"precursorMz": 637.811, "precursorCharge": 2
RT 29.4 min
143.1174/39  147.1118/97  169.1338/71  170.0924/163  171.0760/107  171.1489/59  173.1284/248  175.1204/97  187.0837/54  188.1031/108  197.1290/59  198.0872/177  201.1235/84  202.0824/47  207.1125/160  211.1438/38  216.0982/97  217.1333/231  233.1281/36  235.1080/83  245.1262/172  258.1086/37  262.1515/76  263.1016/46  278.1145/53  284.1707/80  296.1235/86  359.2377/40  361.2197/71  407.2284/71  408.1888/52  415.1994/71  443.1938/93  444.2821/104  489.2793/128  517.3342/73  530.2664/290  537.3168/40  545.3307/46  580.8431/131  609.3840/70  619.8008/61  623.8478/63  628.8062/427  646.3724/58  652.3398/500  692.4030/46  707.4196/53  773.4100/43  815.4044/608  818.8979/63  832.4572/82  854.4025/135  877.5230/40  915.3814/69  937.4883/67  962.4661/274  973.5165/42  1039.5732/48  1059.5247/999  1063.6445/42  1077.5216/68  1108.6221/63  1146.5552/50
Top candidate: QSPFYYQVSR
Reliability: 99%
Could also be: none
PTMs: none; Theoretical neutral mass: 1273.6091 Da; Intensity explained: 55%; Bonds covered: 9 of 9; Observed mass: 1273.607 Da; Residues whose order the peaks leave open: none
Matched peaks: {"y1": 175.1204, "y2": 262.1515, "y3": 361.2197, "y4": 489.2793, "y5": 652.3398, "y6": 815.4044, "y7": 962.4661, "y8": 1059.5247, "y8++": 530.2664, "y9": 1146.5552, "b2": 216.0982, "y2-NH3": 245.1262, "b2-H2O": 198.0872, "b3-NH3": 296.1235, "b4-NH3": 443.1938, "a2": 188.1031, "parent-H2O++": 628.8062, "int. PFY": 408.1888}

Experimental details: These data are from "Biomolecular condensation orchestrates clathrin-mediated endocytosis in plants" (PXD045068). Sample from Arabidopsis thaliana. Recorded for this sample: strain: PSB-D; material: cell suspension culture. Cleaved with trypsin. Spectra from Q Exactive.